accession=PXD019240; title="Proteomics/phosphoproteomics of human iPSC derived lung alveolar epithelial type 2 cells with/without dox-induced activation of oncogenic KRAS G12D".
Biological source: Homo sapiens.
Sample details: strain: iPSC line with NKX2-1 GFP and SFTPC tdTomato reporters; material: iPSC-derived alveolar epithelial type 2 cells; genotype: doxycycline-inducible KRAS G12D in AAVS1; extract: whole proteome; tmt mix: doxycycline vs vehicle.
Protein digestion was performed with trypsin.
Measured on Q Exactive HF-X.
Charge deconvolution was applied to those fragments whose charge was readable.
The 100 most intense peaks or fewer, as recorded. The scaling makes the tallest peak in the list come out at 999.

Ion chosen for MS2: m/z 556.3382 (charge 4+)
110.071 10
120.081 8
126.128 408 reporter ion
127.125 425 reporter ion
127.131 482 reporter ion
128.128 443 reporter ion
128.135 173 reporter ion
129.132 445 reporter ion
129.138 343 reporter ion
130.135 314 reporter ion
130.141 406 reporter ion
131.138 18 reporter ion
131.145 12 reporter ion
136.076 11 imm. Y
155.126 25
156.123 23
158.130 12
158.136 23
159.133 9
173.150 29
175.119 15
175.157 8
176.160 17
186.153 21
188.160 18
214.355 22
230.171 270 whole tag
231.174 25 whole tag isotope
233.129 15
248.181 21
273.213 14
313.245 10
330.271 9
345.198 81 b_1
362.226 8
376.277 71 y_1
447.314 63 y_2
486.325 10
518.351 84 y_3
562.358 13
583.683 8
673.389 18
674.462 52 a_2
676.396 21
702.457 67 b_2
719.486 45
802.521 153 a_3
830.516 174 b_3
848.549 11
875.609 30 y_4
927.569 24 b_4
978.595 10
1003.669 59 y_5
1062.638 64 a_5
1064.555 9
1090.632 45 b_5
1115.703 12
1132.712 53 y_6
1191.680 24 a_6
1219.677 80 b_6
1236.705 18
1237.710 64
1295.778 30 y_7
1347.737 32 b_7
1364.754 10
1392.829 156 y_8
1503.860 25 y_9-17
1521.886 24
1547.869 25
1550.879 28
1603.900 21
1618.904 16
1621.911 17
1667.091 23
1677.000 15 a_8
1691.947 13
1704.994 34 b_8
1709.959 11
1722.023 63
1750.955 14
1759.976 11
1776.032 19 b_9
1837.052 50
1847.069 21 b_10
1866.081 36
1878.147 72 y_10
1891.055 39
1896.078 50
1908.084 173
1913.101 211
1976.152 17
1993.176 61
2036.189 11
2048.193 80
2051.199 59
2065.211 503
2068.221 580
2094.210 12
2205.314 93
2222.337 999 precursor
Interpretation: [TMT6plex]-DK[TMT6plex]QPYEQK[TMT6plex]AAK[TMT6plex] (prob. 99%)
Theoretical neutral mass: 2221.3242 Da; Error: -0.2 ppm; Intensity explained: 69%; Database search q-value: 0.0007; Protein: High mobility group protein B2 (HMGB2, P26583); Position in protein: 140-150; Species: Homo sapiens; Neutral mass: 2221.324 Da